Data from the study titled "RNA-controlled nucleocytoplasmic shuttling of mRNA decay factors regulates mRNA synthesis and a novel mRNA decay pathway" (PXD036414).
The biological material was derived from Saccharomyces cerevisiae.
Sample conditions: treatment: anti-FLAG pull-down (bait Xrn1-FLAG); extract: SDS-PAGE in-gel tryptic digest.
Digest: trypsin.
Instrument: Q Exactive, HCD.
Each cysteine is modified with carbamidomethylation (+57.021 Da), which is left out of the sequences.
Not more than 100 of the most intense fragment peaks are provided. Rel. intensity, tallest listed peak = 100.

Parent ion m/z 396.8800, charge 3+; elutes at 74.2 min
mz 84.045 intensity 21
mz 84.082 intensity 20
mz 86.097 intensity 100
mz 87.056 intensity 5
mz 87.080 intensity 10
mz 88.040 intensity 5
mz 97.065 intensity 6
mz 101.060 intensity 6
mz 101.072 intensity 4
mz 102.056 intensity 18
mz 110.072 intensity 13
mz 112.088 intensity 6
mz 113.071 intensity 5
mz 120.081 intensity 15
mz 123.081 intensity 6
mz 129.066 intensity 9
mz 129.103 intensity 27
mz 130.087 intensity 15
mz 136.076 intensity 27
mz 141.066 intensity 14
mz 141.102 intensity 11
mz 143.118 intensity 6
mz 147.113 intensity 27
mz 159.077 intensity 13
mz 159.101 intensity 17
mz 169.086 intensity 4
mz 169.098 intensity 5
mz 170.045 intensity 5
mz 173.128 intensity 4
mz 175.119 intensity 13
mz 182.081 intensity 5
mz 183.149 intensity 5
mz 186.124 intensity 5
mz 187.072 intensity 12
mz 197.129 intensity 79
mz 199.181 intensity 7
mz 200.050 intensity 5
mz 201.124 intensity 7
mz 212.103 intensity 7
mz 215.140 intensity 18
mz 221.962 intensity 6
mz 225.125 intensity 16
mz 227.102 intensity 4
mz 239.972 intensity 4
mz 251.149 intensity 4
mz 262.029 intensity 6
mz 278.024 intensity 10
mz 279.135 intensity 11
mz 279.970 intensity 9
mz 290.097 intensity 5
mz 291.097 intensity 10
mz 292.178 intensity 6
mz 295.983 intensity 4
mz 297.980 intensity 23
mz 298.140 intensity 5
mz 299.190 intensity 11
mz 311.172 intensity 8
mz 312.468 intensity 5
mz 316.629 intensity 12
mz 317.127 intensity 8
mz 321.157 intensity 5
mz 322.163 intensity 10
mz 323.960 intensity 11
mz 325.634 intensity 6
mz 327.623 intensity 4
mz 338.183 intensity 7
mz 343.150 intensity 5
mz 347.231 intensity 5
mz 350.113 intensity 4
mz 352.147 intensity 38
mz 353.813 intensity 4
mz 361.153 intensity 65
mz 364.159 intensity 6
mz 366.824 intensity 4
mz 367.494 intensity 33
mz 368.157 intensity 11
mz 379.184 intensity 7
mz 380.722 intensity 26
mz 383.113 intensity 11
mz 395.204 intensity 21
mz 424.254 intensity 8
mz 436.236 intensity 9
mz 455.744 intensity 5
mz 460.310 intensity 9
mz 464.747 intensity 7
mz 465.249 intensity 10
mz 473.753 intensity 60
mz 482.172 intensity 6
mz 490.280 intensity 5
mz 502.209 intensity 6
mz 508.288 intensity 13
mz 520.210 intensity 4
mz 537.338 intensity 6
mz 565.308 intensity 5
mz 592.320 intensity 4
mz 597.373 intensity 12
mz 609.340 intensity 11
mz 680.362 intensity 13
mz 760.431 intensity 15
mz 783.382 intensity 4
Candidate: ELGEYHLTVK
Confidence: firm
Next best: none
Modifications: none
Theoretical neutral mass: 1187.6186 Da
Explained intensity: 36%
Bonds covered: 6 of 9
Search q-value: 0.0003
Protein: Mannosyl-oligosaccharide glucosidase (CWH41, P53008)
Location: 191-200
Taxon: Saccharomyces cerevisiae
Neutral mass: 1187.618 Da
Assigned peaks:
84.05,Imm-E-H2O
84.08,Imm-K-NH3
86.10,Imm-L/I
102.06,a1
110.07,Imm-H
129.10,y1-H2O
130.09,y1-NH3
136.08,Imm-Y
147.11,y1
215.14,a2
225.13,b2-H2O
299.19,y5 2+
347.23,y3
380.72,y6 2+
436.24,y7-H2O 2+
460.31,y4
464.75,y8-H2O 2+
473.75,y8 2+
597.37,y5
760.43,y6